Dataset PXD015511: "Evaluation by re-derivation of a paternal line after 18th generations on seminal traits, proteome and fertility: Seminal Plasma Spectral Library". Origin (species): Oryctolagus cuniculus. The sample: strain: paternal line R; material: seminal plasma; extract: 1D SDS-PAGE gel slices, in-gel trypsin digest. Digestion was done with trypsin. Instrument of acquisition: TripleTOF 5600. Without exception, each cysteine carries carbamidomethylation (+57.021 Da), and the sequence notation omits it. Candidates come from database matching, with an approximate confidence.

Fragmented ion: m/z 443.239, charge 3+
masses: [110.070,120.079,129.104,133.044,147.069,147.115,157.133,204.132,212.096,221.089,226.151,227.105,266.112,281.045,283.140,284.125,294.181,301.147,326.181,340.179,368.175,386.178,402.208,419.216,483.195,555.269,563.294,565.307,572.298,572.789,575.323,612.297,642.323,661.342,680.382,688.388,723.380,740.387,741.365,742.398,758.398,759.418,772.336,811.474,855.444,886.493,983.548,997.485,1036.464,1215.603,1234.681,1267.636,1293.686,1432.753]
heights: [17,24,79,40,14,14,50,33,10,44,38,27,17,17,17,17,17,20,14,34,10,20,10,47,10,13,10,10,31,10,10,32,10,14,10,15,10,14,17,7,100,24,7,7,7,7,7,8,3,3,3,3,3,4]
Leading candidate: ALCPKPEITNGK
Conf.: high, 99%
Alternative assignments: none in contention
Modifications: only the fixed ones
Elemental formula: C57H98N16O18S
Share of listed intensity explained: 42%
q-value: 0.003
Protein match: Complement component 4 binding protein alpha (C4BPA, G1T7A2)
Organism: Oryctolagus cuniculus
Assignments: y_1 = 147.115, y_2 = 204.132, y_4 = 419.216, y_6 = 661.342, y_7 = 758.398, y_8 = 886.493, y_9 = 983.548, y_10++ = 572.298, y_3-NH3 = 301.147, y_7-H2O = 740.387, y_7-NH3 = 741.365, y_10-H2O++ = 563.294, a_2 = 157.133, int. PEITNG = 612.297, imm C(cam) = 133.044